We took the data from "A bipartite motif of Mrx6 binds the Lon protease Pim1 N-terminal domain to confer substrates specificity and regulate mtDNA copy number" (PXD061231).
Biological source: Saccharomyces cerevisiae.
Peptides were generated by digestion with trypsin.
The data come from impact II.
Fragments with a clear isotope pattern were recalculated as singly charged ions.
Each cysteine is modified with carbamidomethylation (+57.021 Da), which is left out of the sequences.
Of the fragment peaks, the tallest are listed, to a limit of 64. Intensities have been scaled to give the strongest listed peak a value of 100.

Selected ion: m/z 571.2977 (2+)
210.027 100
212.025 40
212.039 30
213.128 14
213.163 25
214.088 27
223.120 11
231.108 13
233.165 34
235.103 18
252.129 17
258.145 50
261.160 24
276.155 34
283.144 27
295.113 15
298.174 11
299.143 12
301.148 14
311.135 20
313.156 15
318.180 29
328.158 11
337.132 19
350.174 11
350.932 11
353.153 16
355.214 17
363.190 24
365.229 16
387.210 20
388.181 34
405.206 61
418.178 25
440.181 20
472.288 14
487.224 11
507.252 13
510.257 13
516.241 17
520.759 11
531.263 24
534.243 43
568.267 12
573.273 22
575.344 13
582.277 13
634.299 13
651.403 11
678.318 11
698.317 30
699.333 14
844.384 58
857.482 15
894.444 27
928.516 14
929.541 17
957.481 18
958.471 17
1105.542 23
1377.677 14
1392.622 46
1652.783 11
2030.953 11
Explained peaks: 318.18 y3 +NGK | 405.21 y4 +S | 534.24 y5 +E | 844.38 y7 +FY | 957.48 y8 +I | 301.15 y3-NH3 | 388.18 y4-NH3 | 516.24 y5-H2O
Sequence: AIIFYESNGK
Estimated probability: 0.99
Other contenders: nothing close
Formula: C53H80N12O16
Theoretical neutral mass: 1140.5815 Da
Source protein: Alcohol dehydrogenase 2 (ADH2, P00331)
Residues: 9-18
Species: Saccharomyces cerevisiae
Stretches of unproven order: A1-I2, F4-Y5, N8-K10